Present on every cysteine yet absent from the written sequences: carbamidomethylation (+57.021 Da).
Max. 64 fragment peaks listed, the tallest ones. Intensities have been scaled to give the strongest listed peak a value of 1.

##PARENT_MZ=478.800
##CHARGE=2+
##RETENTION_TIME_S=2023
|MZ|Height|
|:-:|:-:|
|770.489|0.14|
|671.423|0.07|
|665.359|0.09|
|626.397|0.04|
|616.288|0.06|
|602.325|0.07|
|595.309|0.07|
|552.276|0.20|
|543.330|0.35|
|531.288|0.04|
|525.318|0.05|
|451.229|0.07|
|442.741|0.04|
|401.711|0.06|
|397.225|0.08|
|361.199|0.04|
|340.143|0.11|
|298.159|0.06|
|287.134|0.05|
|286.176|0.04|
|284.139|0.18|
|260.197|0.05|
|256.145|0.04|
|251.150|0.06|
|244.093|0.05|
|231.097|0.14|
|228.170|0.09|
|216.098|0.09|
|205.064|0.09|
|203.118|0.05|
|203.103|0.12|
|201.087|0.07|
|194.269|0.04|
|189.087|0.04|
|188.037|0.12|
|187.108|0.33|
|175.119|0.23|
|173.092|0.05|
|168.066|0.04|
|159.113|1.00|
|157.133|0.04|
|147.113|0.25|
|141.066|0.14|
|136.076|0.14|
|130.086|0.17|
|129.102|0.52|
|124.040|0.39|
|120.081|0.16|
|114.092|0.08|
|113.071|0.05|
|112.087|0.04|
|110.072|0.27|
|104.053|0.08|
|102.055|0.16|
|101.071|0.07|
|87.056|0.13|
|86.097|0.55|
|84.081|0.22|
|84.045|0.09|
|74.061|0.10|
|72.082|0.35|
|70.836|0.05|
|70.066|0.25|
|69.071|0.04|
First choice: SVVKPWIK, 99%
Molecular formula: C47H77N11O10
Explained intensity: 49%
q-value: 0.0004
Neutral mass: 955.585 Da
Residues whose order the peaks leave open: S1-V2, P5-W6
Labelled peaks: 70.066: P immonium | 72.082: V immonium | 84.081: K-NH3 immonium | 86.097: L/I immonium | 129.102: y1-H2O | 130.086: y1-NH3 | 147.113: y1 | 159.113: a2 | 187.108: b2 | 260.197: y2 | 286.176: b3 | 397.225: internal-PWI | 525.318: y4-H2O | 543.330: y4 | 671.423: y5 | 770.489: y6

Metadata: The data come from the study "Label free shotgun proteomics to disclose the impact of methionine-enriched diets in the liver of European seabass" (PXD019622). Sampled organism(s): Dicentrarchus labrax. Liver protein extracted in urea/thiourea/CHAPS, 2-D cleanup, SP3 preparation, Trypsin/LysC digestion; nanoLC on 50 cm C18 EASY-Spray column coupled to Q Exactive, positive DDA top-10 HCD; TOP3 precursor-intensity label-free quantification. Experimental condition: material: liver; time: 85 days of feeding. The protease here was trypsin. Measured on Q Exactive.